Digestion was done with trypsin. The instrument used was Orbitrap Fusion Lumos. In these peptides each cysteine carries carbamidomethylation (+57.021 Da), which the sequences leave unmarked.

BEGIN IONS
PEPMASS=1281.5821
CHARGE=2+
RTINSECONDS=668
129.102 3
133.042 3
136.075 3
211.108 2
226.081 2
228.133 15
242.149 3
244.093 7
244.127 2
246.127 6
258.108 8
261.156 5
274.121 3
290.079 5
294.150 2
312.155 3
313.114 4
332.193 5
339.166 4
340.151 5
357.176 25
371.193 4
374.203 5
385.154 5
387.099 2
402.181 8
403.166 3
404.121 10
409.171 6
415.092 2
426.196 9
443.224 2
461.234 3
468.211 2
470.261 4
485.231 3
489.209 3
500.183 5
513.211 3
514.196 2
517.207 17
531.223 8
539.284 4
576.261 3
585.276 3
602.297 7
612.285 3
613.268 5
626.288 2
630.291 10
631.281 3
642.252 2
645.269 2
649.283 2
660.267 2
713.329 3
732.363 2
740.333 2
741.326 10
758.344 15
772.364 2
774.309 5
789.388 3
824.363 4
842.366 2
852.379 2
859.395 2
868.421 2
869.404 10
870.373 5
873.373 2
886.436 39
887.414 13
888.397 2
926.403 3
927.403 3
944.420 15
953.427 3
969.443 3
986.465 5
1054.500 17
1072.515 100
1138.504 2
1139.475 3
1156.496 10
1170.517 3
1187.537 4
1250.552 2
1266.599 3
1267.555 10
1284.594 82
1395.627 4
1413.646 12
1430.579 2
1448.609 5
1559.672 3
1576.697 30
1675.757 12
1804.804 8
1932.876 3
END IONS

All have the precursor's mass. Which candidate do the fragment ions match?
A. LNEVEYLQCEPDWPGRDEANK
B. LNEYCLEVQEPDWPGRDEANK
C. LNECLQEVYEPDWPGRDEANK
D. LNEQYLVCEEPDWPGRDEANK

Choice C, LNECLQEVYEPDWPGRDEANK.

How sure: 99%
Peaks accounted for: 129.102 -> y1-H2O; 133.042 -> immonium C(cam); 136.075 -> immonium Y; 211.108 -> b2-NH3; 226.081 -> int. NE-H2O; 228.133 -> b2; 242.149 -> int. LQ; 244.093 -> int. NE; 244.127 -> y2-NH3; 246.127 -> int. CL-CO; 258.108 -> int. QE; 261.156 -> y2; 274.121 -> int. CL; 290.079 -> int. EC; 332.193 -> y3; 339.166 -> b3-H2O; 340.151 -> b3-NH3; 357.176 -> b3; 371.193 -> int. LQE; 385.154 -> int. ECL-H2O; 402.181 -> int. CLQ; 403.166 -> int. ECL; 404.121 -> int. NEC; 443.224 -> y4-H2O; 461.234 -> y4; 470.261 -> int. LQEV; 489.209 -> a4; 500.183 -> b4-NH3; 517.207 -> b4; 531.223 -> int. ECLQ; 576.261 -> y5; 585.276 -> y10-H2O++; 602.297 -> a5; 612.285 -> b5-H2O; 613.268 -> b5-NH3; 626.288 -> int. PGRDEA; 630.291 -> b5; 732.363 -> y6; 740.333 -> b6-H2O; 741.326 -> b6-NH3; 758.344 -> b6; 772.364 -> y7-NH3; 789.388 -> y7; 868.421 -> y8-H2O; 869.404 -> y8-NH3; 870.373 -> b7-NH3; 886.436 -> y8; 969.443 -> b8-NH3; 986.465 -> b8; 1054.500 -> y9-H2O; 1072.515 -> y9; 1170.517 -> y10-NH3; 1187.537 -> y10; 1267.555 -> y11-NH3; 1284.594 -> y11; 1395.627 -> y12-H2O; 1413.646 -> y12; 1559.672 -> y13-NH3; 1576.697 -> y13; 1675.757 -> y14; 1804.804 -> y15; 1932.876 -> y16